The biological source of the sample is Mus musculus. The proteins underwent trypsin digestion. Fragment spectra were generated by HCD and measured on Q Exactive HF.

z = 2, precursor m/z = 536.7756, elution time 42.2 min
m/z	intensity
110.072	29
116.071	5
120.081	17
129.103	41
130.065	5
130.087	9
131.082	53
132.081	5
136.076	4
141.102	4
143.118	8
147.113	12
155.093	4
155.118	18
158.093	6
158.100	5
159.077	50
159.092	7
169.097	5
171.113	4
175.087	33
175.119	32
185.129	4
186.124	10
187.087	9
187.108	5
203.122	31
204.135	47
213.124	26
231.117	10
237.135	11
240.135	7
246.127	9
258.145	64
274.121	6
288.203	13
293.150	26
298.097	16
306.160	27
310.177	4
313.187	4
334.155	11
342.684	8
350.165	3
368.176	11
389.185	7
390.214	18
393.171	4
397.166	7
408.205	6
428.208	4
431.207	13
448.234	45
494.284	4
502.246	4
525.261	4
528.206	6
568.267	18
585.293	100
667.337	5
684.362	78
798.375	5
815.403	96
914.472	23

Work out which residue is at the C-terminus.
Residue: arginine (R).

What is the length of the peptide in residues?
Its length is 9 residues.

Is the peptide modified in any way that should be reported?
Yes, it has carbamidomethylation on C7.

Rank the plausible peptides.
{"SAVMVHC(cam)LR": 0.99}

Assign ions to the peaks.
y1 at 175.119, y2 at 288.203, y3 at 448.234, y4 at 585.293, y4^2+ at 293.150, y5 at 684.362, y5^2+ at 342.684, y6 at 815.403, y6^2+ at 408.205, y7 at 914.472, b2 at 159.077, b3 at 258.145, b4 at 389.185, b7^2+ at 393.171, y1-NH3 at 158.093, y3-NH3 at 431.207, y4-NH3 at 568.267, y5-NH3 at 667.337, y6-NH3 at 798.375, b3-H2O at 240.135, a2 at 131.082, AV-CO internal at 143.118, AV internal at 171.113, VM-CO internal at 203.122, VM internal at 231.117, VH internal at 237.135, C(cam)L-CO internal at 246.127, C(cam)L internal at 274.121, HC(cam) internal at 298.097, MVH internal at 368.176, VHC(cam) internal at 397.166, MVHC(cam) internal at 528.206, imm H at 110.072

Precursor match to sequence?
The mass error is +4.6 ppm, as the calculated m/z is 536.7732.

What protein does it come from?
Carboxylesterase 1D (Ces1d, Q8VCT4), residues 278 to 286.

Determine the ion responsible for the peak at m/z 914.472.
m/z 914.472 is y7: the last 7 residues (VMVHCLR), charge 1+.

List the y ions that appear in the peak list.
y1, y2, y3, y4, y5, y6 and y7.